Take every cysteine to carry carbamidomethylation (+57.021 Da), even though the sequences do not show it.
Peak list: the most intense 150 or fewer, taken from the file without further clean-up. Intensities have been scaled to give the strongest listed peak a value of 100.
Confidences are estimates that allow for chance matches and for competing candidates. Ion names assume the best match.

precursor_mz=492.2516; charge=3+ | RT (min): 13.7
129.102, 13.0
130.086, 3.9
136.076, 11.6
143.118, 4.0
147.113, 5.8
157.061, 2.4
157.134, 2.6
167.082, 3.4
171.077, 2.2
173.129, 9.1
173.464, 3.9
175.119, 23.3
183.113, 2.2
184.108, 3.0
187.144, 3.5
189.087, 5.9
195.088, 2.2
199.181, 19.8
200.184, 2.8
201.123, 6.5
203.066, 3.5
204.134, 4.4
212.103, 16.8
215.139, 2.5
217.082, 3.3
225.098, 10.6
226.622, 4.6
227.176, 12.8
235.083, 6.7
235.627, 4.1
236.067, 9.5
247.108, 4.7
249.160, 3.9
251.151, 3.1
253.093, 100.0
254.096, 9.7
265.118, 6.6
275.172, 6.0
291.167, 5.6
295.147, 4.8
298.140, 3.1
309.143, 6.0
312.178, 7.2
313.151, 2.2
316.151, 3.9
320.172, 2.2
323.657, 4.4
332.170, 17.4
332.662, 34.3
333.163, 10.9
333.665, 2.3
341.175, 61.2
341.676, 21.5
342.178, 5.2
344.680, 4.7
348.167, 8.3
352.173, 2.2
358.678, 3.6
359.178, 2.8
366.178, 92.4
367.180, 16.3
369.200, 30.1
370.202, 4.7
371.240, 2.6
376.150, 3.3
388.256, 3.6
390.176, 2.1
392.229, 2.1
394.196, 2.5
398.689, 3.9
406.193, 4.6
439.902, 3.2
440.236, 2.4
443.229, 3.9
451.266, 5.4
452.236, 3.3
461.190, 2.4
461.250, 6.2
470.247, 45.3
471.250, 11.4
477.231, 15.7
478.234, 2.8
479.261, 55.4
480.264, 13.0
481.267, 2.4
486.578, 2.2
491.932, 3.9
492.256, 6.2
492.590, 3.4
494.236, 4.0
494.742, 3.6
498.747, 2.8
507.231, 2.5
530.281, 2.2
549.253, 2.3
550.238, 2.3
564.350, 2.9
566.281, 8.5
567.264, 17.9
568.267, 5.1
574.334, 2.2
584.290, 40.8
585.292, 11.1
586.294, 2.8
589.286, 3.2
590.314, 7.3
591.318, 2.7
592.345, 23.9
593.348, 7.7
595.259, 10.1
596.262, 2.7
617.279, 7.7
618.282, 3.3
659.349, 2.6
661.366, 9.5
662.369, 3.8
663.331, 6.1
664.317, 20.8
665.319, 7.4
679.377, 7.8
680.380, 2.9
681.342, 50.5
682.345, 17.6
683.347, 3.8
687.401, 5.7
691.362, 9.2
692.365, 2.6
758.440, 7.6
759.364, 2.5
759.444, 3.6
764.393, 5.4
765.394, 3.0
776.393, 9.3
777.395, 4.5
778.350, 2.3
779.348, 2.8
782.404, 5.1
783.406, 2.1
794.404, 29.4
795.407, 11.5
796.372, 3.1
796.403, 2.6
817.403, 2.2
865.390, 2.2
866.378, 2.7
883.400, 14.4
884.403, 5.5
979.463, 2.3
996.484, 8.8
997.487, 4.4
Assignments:
y1 175.12
y2 312.18
y3 369.20
y4 470.25
y4++ 235.63
y5 584.29
y6 681.34
y6++ 341.18
y7 796.37
y7++ 398.69
y8 883.40
y9 996.48
y9++ 498.75
b2 253.09
b3 366.18
b4 479.26
b5 592.35
b6 679.38
b7 794.40
y3-NH3 352.17
y4-H2O 452.24
y4-H2O++ 226.62
y5-H2O 566.28
y5-NH3 567.26
y6-H2O 663.33
y6-NH3 664.32
y6-H2O++ 332.17
y6-NH3++ 332.66
y7-NH3 779.35
y7-NH3++ 390.18
y8-H2O 865.39
y8-NH3 866.38
y9-NH3 979.46
b2-H2O 235.08
b3-H2O 348.17
b4-H2O 461.25
b5-H2O 574.33
b6-H2O 661.37
b7-H2O 776.39
a2 225.10
a4 451.27
a5 564.35
precursor-NH3+++ 486.58
int(LS-CO) 173.13
int(LS-H2O) 183.11
int(PN-CO) 184.11
int(GH) 195.09
int(II-CO) 199.18
int(LS) 201.12
int(SD) 203.07
int(PN) 212.10
int(II) 227.18
int(HI) 251.15
int(LSD-H2O) 298.14
int(PNT) 313.15
int(LSD) 316.15
int(PNTGH) 507.23
int(II-CO) 13C 200.18
b2 13C 254.10
y6-NH3++ 13C 333.16
y6-NH3++ 13C2 333.67
y6++ 13C 341.68
y6++ 13C2 342.18
b3 13C 367.18
y3 13C 370.20
y4 13C 471.25
b4 13C 480.26
b4 13C2 481.27
y5-NH3 13C 568.27
y5 13C 585.29
y5 13C2 586.29
b5 13C 593.35
b6-H2O 13C 662.37
y6-NH3 13C 665.32
b6 13C 680.38
y6 13C 682.35
y6 13C2 683.35
b7-H2O 13C 777.40
b7 13C 795.41
b7 13C2 796.40
y8 13C 884.40
y9 13C 997.49
Best candidate: DHIILSDPNTGHR, 0.99
Chemical formula: C62H99N21O21 | Calculated mass: 1473.7324 Da | Explained intensity: 78% | Bonds covered: 11 of 12

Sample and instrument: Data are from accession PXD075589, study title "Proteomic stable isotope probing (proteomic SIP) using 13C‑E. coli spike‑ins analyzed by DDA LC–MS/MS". Benchmarking of proteomic stable isotope probing: peptides from E. coli grown with defined 13C enrichment (2%, 5%, 50%) were spiked into mouse fecal microbiome peptides at 10:1 or 100:1 ratios, in triplicate. The aim was to assess detection and atom% quantification of labeled peptides in a complex community background. The sample: organism: mouse gut microbiome with Escherichia coli spike-in; material: feces peptides spiked with E. coli peptides; treatment: 13C-labeled E. coli peptide spike-in; dose: 2 atom% 13C. Proteins were proteolysed with trypsin. Fragmentation was carried out by HCD, with Orbitrap Fusion as the instrument.